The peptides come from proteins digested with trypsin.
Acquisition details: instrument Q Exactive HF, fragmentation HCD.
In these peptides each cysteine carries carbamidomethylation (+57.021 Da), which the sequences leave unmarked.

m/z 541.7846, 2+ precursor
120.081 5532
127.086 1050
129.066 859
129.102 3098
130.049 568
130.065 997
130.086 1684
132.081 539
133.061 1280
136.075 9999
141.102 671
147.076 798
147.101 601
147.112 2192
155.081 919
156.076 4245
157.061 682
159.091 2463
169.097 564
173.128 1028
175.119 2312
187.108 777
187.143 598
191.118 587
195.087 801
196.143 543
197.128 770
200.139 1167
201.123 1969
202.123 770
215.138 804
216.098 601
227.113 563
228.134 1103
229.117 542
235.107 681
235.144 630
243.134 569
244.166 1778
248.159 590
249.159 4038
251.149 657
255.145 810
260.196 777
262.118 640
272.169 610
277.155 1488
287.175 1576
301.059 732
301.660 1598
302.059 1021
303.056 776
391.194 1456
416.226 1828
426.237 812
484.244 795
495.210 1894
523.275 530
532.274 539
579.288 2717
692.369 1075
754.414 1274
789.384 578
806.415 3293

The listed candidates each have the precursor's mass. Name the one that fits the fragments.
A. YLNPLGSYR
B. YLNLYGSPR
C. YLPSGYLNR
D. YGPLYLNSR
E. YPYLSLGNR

Which one? B, YLNLYGSPR.

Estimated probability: 99%
Peak labels:
136.08 → Imm-Y
175.12 → y1
249.16 → a2
255.15 → y2-NH3
272.17 → y2
277.16 → b2
391.19 → b3
416.23 → y4
579.29 → y5
692.37 → y6
789.38 → y7-NH3
806.42 → y7